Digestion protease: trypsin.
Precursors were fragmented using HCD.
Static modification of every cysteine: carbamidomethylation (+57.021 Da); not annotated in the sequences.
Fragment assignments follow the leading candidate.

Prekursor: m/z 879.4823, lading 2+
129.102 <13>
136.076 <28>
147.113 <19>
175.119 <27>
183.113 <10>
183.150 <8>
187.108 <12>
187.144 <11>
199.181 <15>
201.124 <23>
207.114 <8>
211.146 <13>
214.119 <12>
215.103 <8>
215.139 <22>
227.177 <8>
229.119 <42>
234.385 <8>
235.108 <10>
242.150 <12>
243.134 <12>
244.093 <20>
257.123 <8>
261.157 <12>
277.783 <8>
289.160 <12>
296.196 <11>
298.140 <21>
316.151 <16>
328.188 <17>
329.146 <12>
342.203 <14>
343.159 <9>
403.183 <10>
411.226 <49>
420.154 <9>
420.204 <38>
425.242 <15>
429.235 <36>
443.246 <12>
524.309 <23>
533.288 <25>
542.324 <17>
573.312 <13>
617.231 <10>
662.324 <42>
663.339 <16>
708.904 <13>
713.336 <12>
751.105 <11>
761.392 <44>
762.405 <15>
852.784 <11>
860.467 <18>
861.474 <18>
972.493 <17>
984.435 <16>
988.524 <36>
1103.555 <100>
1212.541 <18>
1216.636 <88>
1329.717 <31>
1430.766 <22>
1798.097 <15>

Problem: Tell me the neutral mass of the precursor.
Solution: M = (m/z − 1.00728) × 2 = 1756.950 Da.

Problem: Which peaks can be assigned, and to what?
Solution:
- y1 +R, 175.12
- y2 +N, 289.16
- y3 +M, 420.20
- y4 +I, 533.29
- y5 +E, 662.32
- y6 +V, 761.39
- y7 +V, 860.47
- y8 +Q, 988.52
- y9 +D, 1103.56
- y10 +L, 1216.64
- y11 +L, 1329.72
- y12 +T, 1430.77
- b2 +ID, 229.12
- b3 +V, 328.19
- b4 +T, 429.24
- b5 +L, 542.32
- y3-NH3, 403.18
- b4-H2O, 411.23
- b5-H2O, 524.31
- a2, 201.12
- internal DV-CO, 187.11
- internal TL-CO, 187.14
- internal LL-CO, 199.18
- internal DV, 215.10
- internal TL, 215.14
- internal LL, 227.18
- internal EI, 243.13
- internal DQ, 244.09
- internal DVT-H2O, 298.14
- internal DVT, 316.15
- internal LLD, 342.20
- internal DQV, 343.16
- y7 M+1, 861.47

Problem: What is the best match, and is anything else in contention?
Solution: IDVTLLDQVVEIMNR
Confidence: 99%
Competing matches: n/a

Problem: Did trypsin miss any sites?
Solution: No site was missed.

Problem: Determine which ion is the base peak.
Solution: That peak, m/z 1103.555, is y9: the last 9 residues (DQVVEIMNR), charge 1+.

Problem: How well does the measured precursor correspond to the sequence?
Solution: m/z calculated: 879.4769. Resulting error: +6.1 ppm.